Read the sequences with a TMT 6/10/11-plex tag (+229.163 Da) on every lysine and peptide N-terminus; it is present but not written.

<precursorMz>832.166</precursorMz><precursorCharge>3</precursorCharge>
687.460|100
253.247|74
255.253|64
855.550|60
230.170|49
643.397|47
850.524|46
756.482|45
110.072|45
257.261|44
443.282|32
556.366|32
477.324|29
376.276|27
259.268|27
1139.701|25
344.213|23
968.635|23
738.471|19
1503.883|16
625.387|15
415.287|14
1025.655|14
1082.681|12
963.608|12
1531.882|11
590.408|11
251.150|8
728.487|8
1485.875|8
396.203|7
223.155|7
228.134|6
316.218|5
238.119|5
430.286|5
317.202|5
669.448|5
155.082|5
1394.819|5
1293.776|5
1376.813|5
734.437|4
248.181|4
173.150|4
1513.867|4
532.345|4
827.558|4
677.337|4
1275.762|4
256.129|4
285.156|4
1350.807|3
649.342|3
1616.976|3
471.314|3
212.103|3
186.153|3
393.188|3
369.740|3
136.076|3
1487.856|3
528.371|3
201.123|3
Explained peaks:
mz,ion
687.460,y4
855.550,b6
230.170,cleaved tag
643.397,b4
850.524,y5
756.482,b5
110.072,immonium H
443.282,b2
556.366,b3
477.324,y2
376.276,y1
1139.701,b10
344.213,b1
968.635,b7
738.471,b5-H2O
1503.883,a14
625.387,b4-H2O
415.287,a2
1025.655,b8
1082.681,b9
963.608,y6
1531.882,b14
590.408,y3
251.150,HL internal
728.487,a5
223.155,HL-CO internal
228.134,LGG internal
316.218,a1
238.119,PGT-H2O internal
669.448,y4-H2O
155.082,GP internal
1394.819,b13
1293.776,b12
1376.813,b13-H2O
1513.867,b14-H2O
827.558,a6
1275.762,b12-H2O
256.129,PGT internal
285.156,LGGG internal
212.103,GGP internal
393.188,PGTH internal
136.076,immonium Y
528.371,a3
201.123,IS internal
Top candidate: NVISIVLGGGPGTHLYPLTK
Estimated probability: 99%
Next best: none
PTMs: only the fixed ones
Cleavages seen: 18 of 19
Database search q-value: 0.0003
Neutral mass: 2493.476 Da
Residues the ladder does not order: P11-G12

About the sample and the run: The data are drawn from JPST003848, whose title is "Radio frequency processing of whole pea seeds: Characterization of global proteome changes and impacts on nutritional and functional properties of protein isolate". The biological material was derived from Lathyrus oleraceus subsp. oleraceus. Conditions of this sample: material: seed protein isolate. Digested with trypsin. Spectra were acquired on Q Exactive.